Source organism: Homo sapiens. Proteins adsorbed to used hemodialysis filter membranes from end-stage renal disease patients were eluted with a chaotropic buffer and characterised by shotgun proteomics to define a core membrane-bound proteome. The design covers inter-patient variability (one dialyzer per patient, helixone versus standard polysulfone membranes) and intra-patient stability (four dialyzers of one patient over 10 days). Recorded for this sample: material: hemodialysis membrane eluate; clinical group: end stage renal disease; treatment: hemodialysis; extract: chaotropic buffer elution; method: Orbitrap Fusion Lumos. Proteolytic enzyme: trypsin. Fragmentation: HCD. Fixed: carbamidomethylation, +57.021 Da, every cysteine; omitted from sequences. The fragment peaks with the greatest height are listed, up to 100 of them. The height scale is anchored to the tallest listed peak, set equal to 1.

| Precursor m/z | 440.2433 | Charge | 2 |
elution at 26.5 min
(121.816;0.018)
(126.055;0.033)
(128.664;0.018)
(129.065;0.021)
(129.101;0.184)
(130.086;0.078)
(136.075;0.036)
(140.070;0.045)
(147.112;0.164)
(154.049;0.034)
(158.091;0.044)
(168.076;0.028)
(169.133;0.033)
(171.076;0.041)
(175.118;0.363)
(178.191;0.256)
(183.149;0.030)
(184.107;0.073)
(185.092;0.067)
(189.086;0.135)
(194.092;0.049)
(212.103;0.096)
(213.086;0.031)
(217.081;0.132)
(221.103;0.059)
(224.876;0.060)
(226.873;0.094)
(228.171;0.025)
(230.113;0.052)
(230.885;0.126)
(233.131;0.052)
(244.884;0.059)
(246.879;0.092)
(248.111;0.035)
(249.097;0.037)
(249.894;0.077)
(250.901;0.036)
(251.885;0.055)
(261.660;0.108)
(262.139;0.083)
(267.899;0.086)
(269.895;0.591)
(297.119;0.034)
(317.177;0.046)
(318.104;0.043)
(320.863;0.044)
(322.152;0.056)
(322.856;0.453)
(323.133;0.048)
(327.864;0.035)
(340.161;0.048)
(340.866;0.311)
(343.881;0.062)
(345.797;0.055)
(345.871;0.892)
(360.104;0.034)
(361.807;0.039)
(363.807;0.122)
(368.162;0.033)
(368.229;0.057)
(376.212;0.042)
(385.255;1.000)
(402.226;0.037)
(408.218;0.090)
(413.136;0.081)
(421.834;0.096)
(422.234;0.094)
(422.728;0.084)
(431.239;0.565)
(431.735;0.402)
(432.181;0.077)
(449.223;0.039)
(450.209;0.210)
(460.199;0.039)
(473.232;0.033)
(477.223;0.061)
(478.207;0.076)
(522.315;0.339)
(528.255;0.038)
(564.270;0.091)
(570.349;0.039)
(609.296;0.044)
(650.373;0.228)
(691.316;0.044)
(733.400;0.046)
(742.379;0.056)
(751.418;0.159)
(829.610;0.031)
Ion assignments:
  175.12 y1
  385.26 y3
  522.32 y4
  261.66 y4^2+
  650.37 y5
  751.42 y6
  376.21 y6^2+
  230.11 b2
  158.09 y1-NH3
  368.23 y3-NH3
  317.18 y5-NH3^2+
  733.40 y6-H2O
  212.10 b2-H2O
  213.09 b2-NH3
  340.16 b3-H2O
  477.22 b4-H2O
  478.21 b4-NH3
  431.24 prec-H2O^2+
Possible identities:
1) QTQHPIR | 0.98
Modified residues: none | Chemical formula: C37H62N14O11 | Monoisotopic mass: 878.4722 Da | Share of listed intensity explained: 33% | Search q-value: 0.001 | Protein: Glucose-6-phosphate isomerase (GPI, P06744) | Termini: one end was not made by the enzyme